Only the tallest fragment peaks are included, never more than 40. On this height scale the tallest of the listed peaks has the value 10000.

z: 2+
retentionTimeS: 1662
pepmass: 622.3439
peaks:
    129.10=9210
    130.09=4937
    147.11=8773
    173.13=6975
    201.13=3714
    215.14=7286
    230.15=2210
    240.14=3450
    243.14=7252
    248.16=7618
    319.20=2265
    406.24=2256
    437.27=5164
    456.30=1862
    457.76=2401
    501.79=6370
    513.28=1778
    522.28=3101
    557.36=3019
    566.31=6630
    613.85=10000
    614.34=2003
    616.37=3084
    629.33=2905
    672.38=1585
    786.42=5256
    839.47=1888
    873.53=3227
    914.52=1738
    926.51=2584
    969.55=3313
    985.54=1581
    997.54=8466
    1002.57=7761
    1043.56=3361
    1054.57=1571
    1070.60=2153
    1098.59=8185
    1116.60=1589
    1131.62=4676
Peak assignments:
173.13	a2
201.13	b2
456.30	y4
457.76	y8++
513.28	y9-H2O++
522.28	y9++
672.38	y6
786.42	y7
914.52	y8
1043.56	y9
Best match: TVEKNDTPAIR
Est. probability: 0.99
Competing matches: none in contention
Mods: none | Molecular formula: C52H90N16O19 | Calculated mass: 1242.6568 Da | Error: +13.2 ppm | Matched intensity: 18% | Cleavages seen: 5 of 10 | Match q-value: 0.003 | Taxon: Brochothrix thermosphacta | Measured neutral mass: 1242.673 Da | Residues whose order the peaks leave open: T1-V2, D6-T7, P8-R11

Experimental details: Cleavage enzyme: trypsin. Mass spectrometer: Q Exactive HF-X. Fragmentation method: HCD.